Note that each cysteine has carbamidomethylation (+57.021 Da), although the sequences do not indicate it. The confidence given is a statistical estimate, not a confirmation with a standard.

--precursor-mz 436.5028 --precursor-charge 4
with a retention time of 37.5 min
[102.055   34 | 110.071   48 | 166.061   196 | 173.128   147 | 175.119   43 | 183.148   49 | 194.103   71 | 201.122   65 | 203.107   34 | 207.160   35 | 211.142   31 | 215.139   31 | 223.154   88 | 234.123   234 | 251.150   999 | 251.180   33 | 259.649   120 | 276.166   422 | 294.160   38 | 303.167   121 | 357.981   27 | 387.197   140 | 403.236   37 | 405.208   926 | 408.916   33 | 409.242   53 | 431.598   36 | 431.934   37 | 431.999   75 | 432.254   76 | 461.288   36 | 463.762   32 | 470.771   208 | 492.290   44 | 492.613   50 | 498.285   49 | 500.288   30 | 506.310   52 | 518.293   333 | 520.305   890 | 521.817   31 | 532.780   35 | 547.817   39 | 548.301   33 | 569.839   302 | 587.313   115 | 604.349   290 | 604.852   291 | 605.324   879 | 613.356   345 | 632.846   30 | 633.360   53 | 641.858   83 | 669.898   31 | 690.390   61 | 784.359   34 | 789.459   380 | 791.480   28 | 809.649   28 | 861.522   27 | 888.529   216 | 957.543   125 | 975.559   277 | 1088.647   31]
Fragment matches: y1 at 175.119; y2 at 276.166; y3 at 405.208; y3(2+) at 203.107; y4 at 518.293; y4(2+) at 259.649; y5 at 605.324; y5(2+) at 303.167; y11(2+) at 641.858; y13(3+) at 498.285; b2 at 251.150; b4 at 461.288; b8(2+) at 470.771; b9(2+) at 520.305; b10(2+) at 569.839; b11(2+) at 613.356; b11(3+) at 409.242; b12(2+) at 669.898; y3-H2O at 387.197; y3-H2O(2+) at 194.103; y5-H2O at 587.313; y5-H2O(2+) at 294.160; y11-H2O(2+) at 632.846; b11-H2O(2+) at 604.349; a2 at 223.154; p-H2O(4+) at 431.999; int(SL-CO) at 173.128; int(PL-CO) at 183.148; int(SL) at 201.122; int(PL) at 211.142; int(PLPRPE) at 690.390; immonium E at 102.055; immonium H at 110.071; p-H2O(4+) 13C at 432.254; b11-H2O(2+) 13C at 604.852
Match: IHPLPRPEVVSLETR [secure]
Mods: none
Calculated mass: 1741.9839 Da
Precursor error: -1.0 ppm
Explained intensity: 77%
Bonds covered: 9 of 14
Measured neutral mass: 1741.982 Da
Residues the ladder does not order: I1-H2, P3-L4, P5-E8

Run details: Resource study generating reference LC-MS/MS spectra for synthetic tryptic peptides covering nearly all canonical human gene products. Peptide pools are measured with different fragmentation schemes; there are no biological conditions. Recorded for this sample: run type: standard. Fragmentation used: HCD. The sample consists of synthetic peptides.